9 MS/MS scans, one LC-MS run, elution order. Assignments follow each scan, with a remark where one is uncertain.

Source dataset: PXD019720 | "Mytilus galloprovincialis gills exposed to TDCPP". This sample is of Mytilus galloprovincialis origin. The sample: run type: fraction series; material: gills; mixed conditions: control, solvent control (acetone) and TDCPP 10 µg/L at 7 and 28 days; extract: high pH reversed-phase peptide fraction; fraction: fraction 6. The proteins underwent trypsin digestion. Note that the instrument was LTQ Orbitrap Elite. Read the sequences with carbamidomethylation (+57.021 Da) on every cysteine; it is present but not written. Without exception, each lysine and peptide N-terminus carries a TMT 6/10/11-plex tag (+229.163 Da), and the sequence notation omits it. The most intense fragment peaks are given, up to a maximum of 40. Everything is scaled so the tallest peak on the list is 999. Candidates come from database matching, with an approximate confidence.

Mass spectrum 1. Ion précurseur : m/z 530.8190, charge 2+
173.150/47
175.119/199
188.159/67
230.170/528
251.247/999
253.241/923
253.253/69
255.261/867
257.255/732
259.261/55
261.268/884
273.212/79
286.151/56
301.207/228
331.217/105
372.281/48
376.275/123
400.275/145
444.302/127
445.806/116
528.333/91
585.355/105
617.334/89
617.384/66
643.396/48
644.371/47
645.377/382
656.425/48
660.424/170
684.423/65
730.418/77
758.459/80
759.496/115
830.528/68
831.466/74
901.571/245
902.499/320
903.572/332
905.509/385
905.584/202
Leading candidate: TISNLQR
Chance of being right: 90%
Formula: C42[13C]4H82N13[15N]O14; Calculated monoisotopic mass: 1059.6239 Da; Bond coverage: 5 of 6; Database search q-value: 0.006
Annotated peaks: 175.119 (y1), 230.170 (intact tag), 286.151 (y2-NH3), 331.217 (b1), 444.302 (b2), 617.334 (y5), 617.384 (a4), 645.377 (b4), 730.418 (y6), 758.459 (b5)

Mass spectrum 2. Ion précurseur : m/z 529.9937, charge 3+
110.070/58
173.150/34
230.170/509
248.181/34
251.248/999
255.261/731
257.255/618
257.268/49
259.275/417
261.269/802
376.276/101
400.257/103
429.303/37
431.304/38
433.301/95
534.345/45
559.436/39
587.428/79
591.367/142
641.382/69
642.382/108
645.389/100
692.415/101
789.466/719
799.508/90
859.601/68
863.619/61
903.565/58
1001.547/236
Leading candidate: KPDPTGTGK
Chance of being right: 99%
Formula: C62[13C]12H125N14[15N]3O20; Calculated monoisotopic mass: 1586.9600 Da; Bond coverage: 7 of 8; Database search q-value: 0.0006
Annotated peaks: 230.170 (intact tag), 376.276 (y1), 400.257 (b3^2), 433.301 (y2), 534.345 (y3), 559.436 (a1), 587.428 (b1), 591.367 (y4), 692.415 (y5), 789.466 (y6), 799.508 (b3), 1001.547 (y8)

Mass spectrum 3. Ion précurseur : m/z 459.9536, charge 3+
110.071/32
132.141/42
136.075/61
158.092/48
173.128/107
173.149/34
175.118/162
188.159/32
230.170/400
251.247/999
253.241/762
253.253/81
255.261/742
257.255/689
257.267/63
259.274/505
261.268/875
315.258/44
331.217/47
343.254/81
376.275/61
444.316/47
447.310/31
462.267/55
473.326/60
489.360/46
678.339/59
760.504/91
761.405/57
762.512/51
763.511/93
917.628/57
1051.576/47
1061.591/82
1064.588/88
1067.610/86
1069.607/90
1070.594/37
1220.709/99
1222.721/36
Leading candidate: LKSEISSR
Chance of being right: 80%
Close rivals: KLSESVTR (prob. 5%)
More than one sequence is compatible with the scan.
Annotated peaks, taking the likeliest candidate: 158.092 (y1-NH3), 175.118 (y1), 230.170 (intact tag), 315.258 (a1), 343.254 (b1), 462.267 (y4), 678.339 (y6)

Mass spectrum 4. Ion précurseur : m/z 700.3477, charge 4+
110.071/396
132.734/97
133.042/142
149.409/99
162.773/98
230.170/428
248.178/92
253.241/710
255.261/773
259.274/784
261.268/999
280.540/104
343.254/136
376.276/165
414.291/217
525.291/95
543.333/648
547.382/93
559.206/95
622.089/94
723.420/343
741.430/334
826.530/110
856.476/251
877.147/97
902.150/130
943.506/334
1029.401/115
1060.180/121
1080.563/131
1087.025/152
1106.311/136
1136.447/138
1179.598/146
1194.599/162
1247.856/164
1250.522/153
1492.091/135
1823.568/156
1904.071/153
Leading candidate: IAEPTLCTNCNTNHSFALVHNR
Chance of being right: 90%
Formula: C115[13C]4H189N36[15N]O37S2; Calculated monoisotopic mass: 2797.3591 Da; Bond coverage: 9 of 21; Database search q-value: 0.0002
Annotated peaks: 110.071 (imm. H), 133.042 (imm. C(cam)), 230.170 (intact tag), 343.254 (b1), 414.291 (b2), 525.291 (y4), 543.333 (b3), 723.420 (b5-H2O), 741.430 (b5), 856.476 (y7), 943.506 (y8), 1080.563 (y9), 1194.599 (y10)

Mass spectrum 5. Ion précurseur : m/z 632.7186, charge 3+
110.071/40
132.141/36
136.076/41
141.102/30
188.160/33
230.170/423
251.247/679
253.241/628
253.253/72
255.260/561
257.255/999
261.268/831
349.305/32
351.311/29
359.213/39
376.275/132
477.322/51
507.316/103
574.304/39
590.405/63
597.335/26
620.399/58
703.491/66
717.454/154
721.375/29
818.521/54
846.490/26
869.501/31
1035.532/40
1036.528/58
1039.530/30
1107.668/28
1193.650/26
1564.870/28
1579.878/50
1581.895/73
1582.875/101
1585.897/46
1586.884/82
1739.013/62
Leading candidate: ESQFKDIITK
Chance of being right: 90%
Formula: C78[13C]12H149N16[15N]3O24; Calculated monoisotopic mass: 1895.1336 Da; Bond coverage: 8 of 9; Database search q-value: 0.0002
Annotated peaks: 230.170 (intact tag), 359.213 (b1), 376.275 (y1), 477.322 (y2), 574.304 (b3), 590.405 (y3), 597.335 (b6^2), 703.491 (y4), 717.454 (y8-NH3^2), 721.375 (b4), 818.521 (y5), 1193.650 (b6)

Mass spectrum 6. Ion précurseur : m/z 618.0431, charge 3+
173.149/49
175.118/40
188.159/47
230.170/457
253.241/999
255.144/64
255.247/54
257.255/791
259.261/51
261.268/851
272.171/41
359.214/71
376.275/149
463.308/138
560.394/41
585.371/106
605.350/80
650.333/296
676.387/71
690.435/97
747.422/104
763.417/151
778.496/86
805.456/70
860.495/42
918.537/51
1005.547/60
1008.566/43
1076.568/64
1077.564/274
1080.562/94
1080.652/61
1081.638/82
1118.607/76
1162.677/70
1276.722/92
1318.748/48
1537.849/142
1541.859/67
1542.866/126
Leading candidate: FKAELDNLSK
Chance of being right: 90%
Formula: C76[13C]12H145N16[15N]3O23; Calculated monoisotopic mass: 1851.1074 Da; Bond coverage: 7 of 9; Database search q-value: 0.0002
Annotated peaks: 230.170 (intact tag), 376.275 (y1), 463.308 (y2), 690.435 (y4), 805.456 (y5), 918.537 (y6), 1118.607 (y8), 1162.677 (b6), 1276.722 (b7)

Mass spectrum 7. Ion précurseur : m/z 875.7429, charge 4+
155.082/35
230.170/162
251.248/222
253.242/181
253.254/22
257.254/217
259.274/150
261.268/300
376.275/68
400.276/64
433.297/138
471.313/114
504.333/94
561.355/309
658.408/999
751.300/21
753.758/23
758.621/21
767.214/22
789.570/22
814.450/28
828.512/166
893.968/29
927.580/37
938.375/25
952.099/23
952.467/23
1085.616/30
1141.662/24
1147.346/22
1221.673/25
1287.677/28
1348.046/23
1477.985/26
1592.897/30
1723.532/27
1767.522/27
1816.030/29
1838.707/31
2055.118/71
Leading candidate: GIAPPEKKEECEIICMVGLPGAGK
Chance of being right: 90%
Formula: C143[13C]16H267N33[15N]4O43S3; Calculated monoisotopic mass: 3498.9424 Da; Bond coverage: 11 of 23; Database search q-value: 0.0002
Annotated peaks: 155.082 (internal PG), 230.170 (intact tag), 376.275 (y1), 400.276 (b2), 433.297 (y2), 471.313 (b3), 504.333 (y3), 561.355 (y4), 658.408 (y5), 828.512 (y7), 927.580 (y8), 1141.662 (b14^2), 1221.673 (b15^2)

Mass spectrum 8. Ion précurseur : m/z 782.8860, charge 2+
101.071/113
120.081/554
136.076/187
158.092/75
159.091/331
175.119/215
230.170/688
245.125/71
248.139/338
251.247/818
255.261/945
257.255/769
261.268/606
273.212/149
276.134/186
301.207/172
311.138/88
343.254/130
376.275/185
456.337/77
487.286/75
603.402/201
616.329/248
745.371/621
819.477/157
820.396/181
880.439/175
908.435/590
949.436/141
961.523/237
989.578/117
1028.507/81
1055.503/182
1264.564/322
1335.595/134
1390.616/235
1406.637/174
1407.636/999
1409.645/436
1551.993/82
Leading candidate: AWEEYFFTSR
Chance of being right: 99%
Formula: C72[13C]4H102N15[15N]O20; Calculated monoisotopic mass: 1563.7561 Da; Bond coverage: 7 of 9; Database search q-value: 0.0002
Annotated peaks: 120.081 (imm. F), 136.076 (imm. Y), 158.092 (y1-NH3), 159.091 (imm. W), 175.119 (y1), 230.170 (intact tag), 245.125 (y2-NH3), 273.212 (a1), 301.207 (b1), 487.286 (b2), 616.329 (b3), 745.371 (b4), 820.396 (y6), 880.439 (a5), 908.435 (b5), 949.436 (y7), 1055.503 (b6), 1264.564 (y9)

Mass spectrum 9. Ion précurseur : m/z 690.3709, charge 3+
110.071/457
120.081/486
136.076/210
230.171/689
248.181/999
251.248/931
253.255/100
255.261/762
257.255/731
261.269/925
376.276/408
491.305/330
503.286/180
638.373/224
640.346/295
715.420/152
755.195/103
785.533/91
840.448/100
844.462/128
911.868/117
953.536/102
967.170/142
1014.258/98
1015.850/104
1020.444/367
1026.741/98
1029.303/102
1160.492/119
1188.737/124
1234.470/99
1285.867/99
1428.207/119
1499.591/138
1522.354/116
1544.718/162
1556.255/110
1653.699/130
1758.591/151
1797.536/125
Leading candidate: CLHYAIELFEGMK
Chance of being right: 90%
Formula: C89[13C]8H151N19[15N]2O24S2; Calculated monoisotopic mass: 2068.0891 Da; Bond coverage: 5 of 12; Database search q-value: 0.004
Annotated peaks: 110.071 (imm. H), 120.081 (imm. F), 136.076 (imm. Y), 230.171 (intact tag), 376.276 (y1), 503.286 (b2), 640.346 (b3), 840.448 (y5), 953.536 (y6)